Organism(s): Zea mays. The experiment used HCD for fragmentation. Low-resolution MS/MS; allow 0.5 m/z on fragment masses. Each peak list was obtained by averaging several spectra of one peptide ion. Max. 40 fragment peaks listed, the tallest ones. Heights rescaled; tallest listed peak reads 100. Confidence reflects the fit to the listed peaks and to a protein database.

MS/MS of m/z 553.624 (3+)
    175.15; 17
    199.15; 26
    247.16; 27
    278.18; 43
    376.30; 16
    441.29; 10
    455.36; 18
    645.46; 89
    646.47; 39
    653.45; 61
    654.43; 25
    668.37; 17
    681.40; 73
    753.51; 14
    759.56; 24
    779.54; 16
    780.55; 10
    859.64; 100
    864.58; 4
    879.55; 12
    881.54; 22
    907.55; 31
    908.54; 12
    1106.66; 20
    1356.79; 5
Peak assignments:
| m/z | ion |
|---|---|
| 278.18 | y2 +MK |
| 653.45 | y5 +DLF |
| 881.54 | y7 +EV |
| 441.29 | y7^2 |
| 455.36 | b5 |
| 907.55 | b9 |
| 864.58 | y7-NH3 |
| 879.55 | a9 |
| 654.43 | y5 13C |
| 908.54 | b9 13C |
ID: GAGIRPEPEVDLFMK
Reliability: 90%
Chemical formula: C74H119N19O22S | Bond coverage: 5 of 14 | Residues whose order the peaks leave open: G1-R5, P6-P8, D11-F13, M14-K15